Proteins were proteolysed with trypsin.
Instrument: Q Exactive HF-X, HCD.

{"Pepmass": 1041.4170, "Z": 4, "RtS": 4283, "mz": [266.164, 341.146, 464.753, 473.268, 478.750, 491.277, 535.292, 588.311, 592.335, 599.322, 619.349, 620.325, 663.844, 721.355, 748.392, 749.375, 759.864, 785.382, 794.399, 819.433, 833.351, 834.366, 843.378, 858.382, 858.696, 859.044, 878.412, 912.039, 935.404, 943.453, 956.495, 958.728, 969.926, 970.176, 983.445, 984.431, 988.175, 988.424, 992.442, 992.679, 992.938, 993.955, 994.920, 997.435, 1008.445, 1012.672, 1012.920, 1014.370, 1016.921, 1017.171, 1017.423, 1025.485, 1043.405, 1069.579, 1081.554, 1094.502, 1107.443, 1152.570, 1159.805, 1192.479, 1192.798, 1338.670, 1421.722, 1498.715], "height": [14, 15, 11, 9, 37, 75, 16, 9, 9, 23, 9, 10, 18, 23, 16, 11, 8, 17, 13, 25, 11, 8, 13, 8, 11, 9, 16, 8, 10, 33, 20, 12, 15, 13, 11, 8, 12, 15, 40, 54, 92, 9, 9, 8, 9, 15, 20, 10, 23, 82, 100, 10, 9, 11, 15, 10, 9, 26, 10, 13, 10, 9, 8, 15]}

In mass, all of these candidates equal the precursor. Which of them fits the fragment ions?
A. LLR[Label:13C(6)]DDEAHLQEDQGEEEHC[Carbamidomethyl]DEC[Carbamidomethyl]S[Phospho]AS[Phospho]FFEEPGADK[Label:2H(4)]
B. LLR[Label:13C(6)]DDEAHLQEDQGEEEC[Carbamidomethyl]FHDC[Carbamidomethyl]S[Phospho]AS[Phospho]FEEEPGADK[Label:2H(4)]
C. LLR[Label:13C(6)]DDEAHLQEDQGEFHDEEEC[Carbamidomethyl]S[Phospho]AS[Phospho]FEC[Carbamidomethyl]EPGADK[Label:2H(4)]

LLR[Label:13C(6)]DDEAHLQEDQGEEEC[Carbamidomethyl]FHDC[Carbamidomethyl]S[Phospho]AS[Phospho]FEEEPGADK[Label:2H(4)], listed as B.

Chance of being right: 0.99
What each peak is: 266.164 = y2; 491.277 = y5; 620.325 = y6; 749.375 = y7; 878.412 = y8; 1025.485 = y9; 1192.479 = y10; 619.349 = b5; 748.392 = b6; 819.433 = b7; 956.495 = b8; 478.750 = b8²⁺; 1069.579 = b9; 535.292 = b9²⁺; 599.322 = b10²⁺; 663.844 = b11²⁺; 721.355 = b12²⁺; 785.382 = b13²⁺; 858.382 = b21³⁺; 473.268 = y5-H2O; 1008.445 = y9-NH3; 1094.502 = y10-H3PO4; 1016.921 = p-H3PO4⁴⁺; 341.146 = internal PGAD; 1017.171 = p-H3PO4⁴⁺ iso1; 1017.423 = p-H3PO4⁴⁺ iso2